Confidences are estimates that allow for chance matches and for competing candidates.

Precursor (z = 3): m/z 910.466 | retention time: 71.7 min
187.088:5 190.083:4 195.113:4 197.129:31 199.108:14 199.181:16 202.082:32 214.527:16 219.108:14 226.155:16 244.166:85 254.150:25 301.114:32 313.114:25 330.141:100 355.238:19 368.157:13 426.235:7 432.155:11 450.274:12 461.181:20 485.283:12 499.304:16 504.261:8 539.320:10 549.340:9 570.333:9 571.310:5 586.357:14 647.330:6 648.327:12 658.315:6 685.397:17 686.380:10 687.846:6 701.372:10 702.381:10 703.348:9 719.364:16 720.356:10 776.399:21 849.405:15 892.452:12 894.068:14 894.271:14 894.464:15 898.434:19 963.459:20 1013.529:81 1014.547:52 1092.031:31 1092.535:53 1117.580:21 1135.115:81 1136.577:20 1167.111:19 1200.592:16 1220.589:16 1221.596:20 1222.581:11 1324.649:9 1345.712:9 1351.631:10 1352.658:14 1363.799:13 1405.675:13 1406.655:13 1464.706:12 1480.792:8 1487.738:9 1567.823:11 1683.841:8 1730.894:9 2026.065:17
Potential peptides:
#1 SNQMPGLSALYSSEHSLLLDKVDPK (strong, 90%)
Theoretical neutral mass: 2728.3742 Da; Intensity explained: 31%; Protein: DNA polymerase epsilon catalytic subunit A (Pole, Q9WVF7); Location: 1519-1543; Taxon: Mus musculus; Measured neutral mass: 2728.376 Da; Order taken from the database: S1-N2, P5-L10, S13-D20, V22-D23, P24-K25
Peak labels:
* 330.141 = b3+
* 244.166 = y2+
* 1135.115 = y21++
* 202.082 = b2+
* 313.114 = b3-NH3+
* 1136.577 = b21++
* 461.181 = b4+
* 226.155 = y2-H2O+
* 586.357 = y5+
* 1567.823 = y14+
* 539.320 = int. PGLSAL
* 1730.894 = y15+
* 1480.792 = y13+
* 426.235 = int. PGLSA

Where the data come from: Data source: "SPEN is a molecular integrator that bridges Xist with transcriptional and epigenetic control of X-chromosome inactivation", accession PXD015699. Sample origin: Mus musculus. Experimental condition: material: nuclear extract; extract: GFP-trap immunoprecipitate. The sample was digested using trypsin. MS instrument: Q Exactive HF-X | fragmentation: HCD.